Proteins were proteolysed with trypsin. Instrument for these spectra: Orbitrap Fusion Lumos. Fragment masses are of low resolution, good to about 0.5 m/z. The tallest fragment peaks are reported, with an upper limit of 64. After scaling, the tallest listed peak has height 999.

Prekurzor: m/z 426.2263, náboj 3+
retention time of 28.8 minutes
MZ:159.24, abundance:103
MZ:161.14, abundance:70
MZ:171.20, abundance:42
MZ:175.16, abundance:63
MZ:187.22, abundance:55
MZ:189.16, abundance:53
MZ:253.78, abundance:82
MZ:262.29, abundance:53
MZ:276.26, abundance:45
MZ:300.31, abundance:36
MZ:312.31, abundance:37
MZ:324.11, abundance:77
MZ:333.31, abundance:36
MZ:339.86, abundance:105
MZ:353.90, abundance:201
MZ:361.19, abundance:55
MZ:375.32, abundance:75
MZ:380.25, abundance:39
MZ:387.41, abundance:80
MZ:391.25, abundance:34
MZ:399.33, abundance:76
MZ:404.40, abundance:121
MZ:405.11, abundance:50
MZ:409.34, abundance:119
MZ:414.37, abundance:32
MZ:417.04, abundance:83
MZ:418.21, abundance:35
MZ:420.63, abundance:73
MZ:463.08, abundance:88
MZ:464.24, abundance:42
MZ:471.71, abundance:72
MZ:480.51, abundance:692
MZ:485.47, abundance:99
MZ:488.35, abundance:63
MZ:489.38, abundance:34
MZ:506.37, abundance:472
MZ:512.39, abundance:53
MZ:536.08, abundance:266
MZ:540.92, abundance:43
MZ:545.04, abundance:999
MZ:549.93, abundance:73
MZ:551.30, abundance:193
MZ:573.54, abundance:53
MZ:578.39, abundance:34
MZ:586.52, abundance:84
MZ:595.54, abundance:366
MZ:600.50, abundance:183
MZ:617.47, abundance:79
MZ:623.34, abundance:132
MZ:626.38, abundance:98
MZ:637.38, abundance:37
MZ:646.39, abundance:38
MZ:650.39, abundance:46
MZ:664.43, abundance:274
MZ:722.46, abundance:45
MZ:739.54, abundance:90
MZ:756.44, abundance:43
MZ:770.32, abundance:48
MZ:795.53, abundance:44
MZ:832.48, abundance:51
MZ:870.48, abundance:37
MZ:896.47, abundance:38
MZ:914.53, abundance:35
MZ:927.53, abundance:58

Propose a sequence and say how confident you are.
STEWRELVTR
Est. probability: 99%

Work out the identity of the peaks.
{"545.04": "y8++", "480.51": "y7++", "595.54": "y9++", "536.08": "y8-H2O++", "159.24": "immonium W", "586.52": "y9-H2O++", "387.41": "y6++", "617.47": "y5", "375.32": "y3", "161.14": "a2", "175.16": "y1", "488.35": "y4", "189.16": "b2", "276.26": "y2"}

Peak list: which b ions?
b2.

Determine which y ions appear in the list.
y1, y2, y3, y4, y5, y6, y7, y8 and y9.

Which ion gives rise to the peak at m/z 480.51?
m/z 480.51 corresponds to y7++, i.e. the last 7 residues (WRELVTR), charge 2+.